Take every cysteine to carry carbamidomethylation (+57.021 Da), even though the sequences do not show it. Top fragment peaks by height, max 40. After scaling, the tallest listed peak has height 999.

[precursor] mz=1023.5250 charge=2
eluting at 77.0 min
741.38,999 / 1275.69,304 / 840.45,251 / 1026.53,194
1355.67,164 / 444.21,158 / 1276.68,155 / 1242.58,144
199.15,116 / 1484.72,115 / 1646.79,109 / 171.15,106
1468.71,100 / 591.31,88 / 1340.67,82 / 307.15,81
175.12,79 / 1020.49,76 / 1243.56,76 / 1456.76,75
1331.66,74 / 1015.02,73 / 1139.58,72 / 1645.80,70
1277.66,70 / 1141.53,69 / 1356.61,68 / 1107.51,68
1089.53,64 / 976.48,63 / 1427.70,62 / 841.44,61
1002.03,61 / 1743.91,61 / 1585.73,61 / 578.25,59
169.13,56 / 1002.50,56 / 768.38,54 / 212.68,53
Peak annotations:
mz,ion
171.15,a2
199.15,b2
307.15,y2
444.21,y3
741.38,y6
840.45,y7
1002.50,b10-H2O
1015.02,p-NH3²⁺
1020.49,b10
1026.53,y8
1340.67,y11
1427.70,y12
1484.72,y13
Best candidate: VVFDTGSSNLWVPSIHCK, almost certain
Calculated monoisotopic mass: 2045.0040 Da; Precursor error: +15.3 ppm; Share of listed intensity explained: 50%; Species: Homo sapiens; Residues whose order the peaks leave open: F3-T5, S8-L10, P13-I15, C17-K18

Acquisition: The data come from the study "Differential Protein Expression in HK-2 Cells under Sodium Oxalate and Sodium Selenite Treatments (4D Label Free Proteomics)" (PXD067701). The sample under study is from Homo sapiens. The sample: strain: HK-2; material: cells. Cleaved with trypsin. Run on Q Exactive, fragmented with HCD.